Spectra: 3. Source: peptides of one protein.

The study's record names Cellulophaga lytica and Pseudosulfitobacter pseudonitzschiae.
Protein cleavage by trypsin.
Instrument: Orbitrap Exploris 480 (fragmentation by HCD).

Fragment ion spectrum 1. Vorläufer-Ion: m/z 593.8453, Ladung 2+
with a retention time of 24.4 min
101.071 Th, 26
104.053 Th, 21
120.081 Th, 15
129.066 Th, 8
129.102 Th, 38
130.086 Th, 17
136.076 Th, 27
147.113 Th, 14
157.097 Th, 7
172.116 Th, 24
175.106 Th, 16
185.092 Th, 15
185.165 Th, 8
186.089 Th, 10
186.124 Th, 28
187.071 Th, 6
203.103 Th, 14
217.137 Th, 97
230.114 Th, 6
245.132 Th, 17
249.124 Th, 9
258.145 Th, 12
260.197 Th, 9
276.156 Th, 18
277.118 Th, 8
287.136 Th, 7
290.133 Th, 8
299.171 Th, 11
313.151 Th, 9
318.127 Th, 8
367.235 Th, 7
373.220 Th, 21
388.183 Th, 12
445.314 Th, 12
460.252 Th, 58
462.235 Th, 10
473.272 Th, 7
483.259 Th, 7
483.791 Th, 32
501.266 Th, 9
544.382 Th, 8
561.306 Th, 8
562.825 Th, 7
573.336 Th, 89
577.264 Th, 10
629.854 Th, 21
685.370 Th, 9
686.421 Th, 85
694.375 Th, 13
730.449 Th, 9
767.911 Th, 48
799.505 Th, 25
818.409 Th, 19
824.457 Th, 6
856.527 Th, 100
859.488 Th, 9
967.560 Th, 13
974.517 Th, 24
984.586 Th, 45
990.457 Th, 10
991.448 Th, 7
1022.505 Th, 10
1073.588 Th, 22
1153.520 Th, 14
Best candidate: TTQGLILSPTR
Assignment confidence: confident, 99%
Close rivals: -
Identified fragments: immonium Q 101.071, a2 175.106, b2-H2O 185.092, QG internal 186.089, b2 203.103, TQ internal 230.114, TQG internal 287.136, QGL internal 299.171, b3-H2O 313.151, y3 373.220, b4 388.183, y4 460.252, a5 473.272, b5-H2O 483.259, y9-H2O++ 483.791, b5 501.266, y5 573.336, y6 686.421, y7 799.505, y8 856.527, y9-NH3 967.560, y9 984.586
Looks chimeric with: MIFEGKVDEGEVGKLK, 3+, precursor 593.65. Ions: y1 147.113, b2 245.132, y2 260.197, y4 445.314, y5 544.382, y7 730.449, y8 859.488, y9 974.517, y10 1073.588

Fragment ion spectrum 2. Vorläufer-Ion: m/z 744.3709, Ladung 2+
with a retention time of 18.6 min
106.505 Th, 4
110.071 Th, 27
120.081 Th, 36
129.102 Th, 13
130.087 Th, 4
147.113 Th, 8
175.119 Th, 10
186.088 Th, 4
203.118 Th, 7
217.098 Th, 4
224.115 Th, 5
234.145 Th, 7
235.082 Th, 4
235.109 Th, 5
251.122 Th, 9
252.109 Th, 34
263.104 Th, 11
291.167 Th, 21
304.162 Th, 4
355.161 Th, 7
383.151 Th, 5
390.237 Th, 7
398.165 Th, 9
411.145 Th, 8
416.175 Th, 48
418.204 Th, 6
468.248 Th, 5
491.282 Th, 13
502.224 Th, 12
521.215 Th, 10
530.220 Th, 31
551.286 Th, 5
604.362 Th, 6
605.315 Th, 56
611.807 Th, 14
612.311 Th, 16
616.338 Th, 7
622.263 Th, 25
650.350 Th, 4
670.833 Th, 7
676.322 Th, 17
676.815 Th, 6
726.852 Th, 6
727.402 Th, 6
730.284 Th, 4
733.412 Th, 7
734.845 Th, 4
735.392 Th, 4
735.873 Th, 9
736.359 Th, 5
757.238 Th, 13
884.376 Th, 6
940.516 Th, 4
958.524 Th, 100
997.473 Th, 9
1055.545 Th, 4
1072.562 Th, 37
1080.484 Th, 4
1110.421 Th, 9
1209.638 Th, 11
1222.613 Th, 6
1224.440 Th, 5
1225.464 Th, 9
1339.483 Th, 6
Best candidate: FMHNPQEITVGSK
Assignment confidence: confident, 99%
Close rivals: -
Identified fragments: immonium H 110.071, immonium F 120.081, y1-H2O 129.102, y1-NH3 130.087, y1 147.113, HN-CO internal 224.115, y2 234.145, a2 251.122, HN internal 252.109, y3 291.167, PQE internal 355.161, MHN internal 383.151, y4 390.237, b3-H2O 398.165, b3 416.175, PQEI internal 468.248, y5 491.282, a4 502.224, b4 530.220, y6 604.362, y11++ 605.315, y12++ 670.833, y7 733.412, b7 884.376, y9-H2O 940.516, y9 958.524, y10-NH3 1055.545, y10 1072.562, b9-H2O 1080.484, y11 1209.638

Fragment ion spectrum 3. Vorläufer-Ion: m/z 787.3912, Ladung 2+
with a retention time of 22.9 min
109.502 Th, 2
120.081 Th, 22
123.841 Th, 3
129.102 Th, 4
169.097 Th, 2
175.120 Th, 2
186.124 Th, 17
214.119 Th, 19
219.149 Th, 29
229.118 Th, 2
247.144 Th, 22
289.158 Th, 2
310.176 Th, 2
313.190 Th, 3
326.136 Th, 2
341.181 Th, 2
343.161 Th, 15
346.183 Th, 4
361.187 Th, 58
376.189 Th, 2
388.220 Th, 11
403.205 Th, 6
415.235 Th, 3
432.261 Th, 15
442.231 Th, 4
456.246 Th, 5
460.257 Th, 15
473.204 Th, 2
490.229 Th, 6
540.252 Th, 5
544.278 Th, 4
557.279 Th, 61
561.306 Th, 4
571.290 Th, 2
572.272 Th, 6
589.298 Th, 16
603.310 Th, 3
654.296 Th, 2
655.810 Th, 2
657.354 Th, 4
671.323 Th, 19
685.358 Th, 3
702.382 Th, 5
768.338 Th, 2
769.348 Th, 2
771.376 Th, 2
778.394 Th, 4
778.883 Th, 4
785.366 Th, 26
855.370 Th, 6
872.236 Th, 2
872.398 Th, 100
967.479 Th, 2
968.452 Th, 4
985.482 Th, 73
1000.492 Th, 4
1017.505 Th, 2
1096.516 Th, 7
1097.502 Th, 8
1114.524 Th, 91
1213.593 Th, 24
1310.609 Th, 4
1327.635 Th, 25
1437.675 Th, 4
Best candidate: FVNVEISNNPGGGGGR
Assignment confidence: confident, 99%
Close rivals: -
Identified fragments: immonium F 120.081, y1 175.120, VN-CO internal 186.124, VN internal 214.119, a2 219.149, VE internal 229.118, b2 247.144, VNV internal 313.190, NVE internal 343.161, y4 346.183, b3 361.187, y5 403.205, a4 432.261, VNVE internal 442.231, NVEI internal 456.246, b4 460.257, y7-NH3 540.252, y7 557.279, a5 561.306, b5-H2O 571.290, b5-NH3 572.272, b5 589.298, y8-NH3 654.296, y14-NH3++ 655.810, y8 671.323, b6-NH3 685.358, b6 702.382, y9-NH3 768.338, parent-NH3++ 778.883, y9 785.366, y10-NH3 855.370, y10 872.398, y11-H2O 967.479, y11-NH3 968.452, y11 985.482, b9 1017.505, y12-H2O 1096.516, y12-NH3 1097.502, y12 1114.524, y13 1213.593, y14-NH3 1310.609, y14 1327.635

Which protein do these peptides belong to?
RNA helicase (Celly_0324, F0RHQ0, Cellulophaga lytica).

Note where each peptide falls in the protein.
TTQGLILSPTR (71-81), FMHNPQEITVGSK (198-210), FVNVEISNNPGGGGGR (532-547).

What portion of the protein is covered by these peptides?
Covered residues: 40/602 (7%).